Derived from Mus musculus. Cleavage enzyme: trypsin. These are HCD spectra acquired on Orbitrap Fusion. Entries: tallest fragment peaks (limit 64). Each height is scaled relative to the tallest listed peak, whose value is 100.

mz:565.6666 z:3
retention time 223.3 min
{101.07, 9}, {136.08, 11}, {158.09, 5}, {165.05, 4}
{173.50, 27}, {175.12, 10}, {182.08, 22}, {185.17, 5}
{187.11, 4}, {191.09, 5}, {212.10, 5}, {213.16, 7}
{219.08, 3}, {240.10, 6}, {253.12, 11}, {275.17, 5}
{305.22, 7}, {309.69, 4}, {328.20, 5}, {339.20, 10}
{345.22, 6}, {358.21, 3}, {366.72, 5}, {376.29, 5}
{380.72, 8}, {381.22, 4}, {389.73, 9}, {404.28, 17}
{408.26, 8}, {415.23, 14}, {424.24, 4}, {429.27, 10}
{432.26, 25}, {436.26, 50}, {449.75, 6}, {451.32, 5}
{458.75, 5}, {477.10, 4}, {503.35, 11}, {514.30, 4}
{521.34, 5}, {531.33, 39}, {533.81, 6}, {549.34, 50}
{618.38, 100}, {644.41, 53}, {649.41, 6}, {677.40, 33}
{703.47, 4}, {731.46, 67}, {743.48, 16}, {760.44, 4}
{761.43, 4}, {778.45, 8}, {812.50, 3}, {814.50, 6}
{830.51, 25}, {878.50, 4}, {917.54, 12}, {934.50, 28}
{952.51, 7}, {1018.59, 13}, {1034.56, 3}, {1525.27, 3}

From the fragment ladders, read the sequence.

The precursor at m/z 565.6666 with charge 3+ has a neutral mass of 1693.978 Da.

With water plus a proton (19.018) as the starting point, the y ladder from the C-terminus reads:
y1 175.12: +156.10 = R
y3 345.22: +170.10 = perhaps A + V, or G + L/I (order unknown)
y4 432.26: +87.04 = S
y5 531.33: +99.07 = V
y6 644.41: +113.08 = L/I
y7 743.48: +99.07 = V
y8 830.51: +87.03 = S
y9 917.54: +87.03 = S
y10 1018.59: +101.05 = T
The whole peptide (MH+) lies 676.40 above the last y ion, matching a gap, left open

Series: b; read from: N-terminus; start: a proton (1.007):
b1 436.26: +435.25 = M with the terminal +304.21
b2 549.34: +113.08 = L/I
b3 677.40: +128.06 = Q
b4 778.45: +101.05 = T
b6 952.51: +174.06 = perhaps S + S

Combined: [TMTpro]-MLQTSSVLVS(170.10 Da)R. These steps give only the mass of each gap. I and L are not distinguished.

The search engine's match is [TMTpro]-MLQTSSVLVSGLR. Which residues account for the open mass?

GL accounts for the 170.10 gap (calc. 170.106).
Its calculated mass is 1693.972 Da, and the precursor gives 1693.978.

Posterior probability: 0.99
Interpreted peaks: 175.12 -> y1; 345.22 -> y3; 432.26 -> y4; 531.33 -> y5; 644.41 -> y6; 743.48 -> y7; 830.51 -> y8; 917.54 -> y9; 1018.59 -> y10; 436.26 -> b1; 549.34 -> b2; 677.40 -> b3; 778.45 -> b4; 952.51 -> b6; 158.09 -> y1-NH3; 328.20 -> y3-NH3; 415.23 -> y4-NH3; 514.30 -> y5-NH3; 812.50 -> y8-H2O; 760.44 -> b4-H2O; 761.43 -> b4-NH3; 934.50 -> b6-H2O; 408.26 -> a1; 521.34 -> a2; 649.41 -> a3; 185.17 -> internal VL-CO; 187.11 -> internal SV; 213.16 -> internal VL; 101.07 -> imm(Q); 305.22 -> tag ion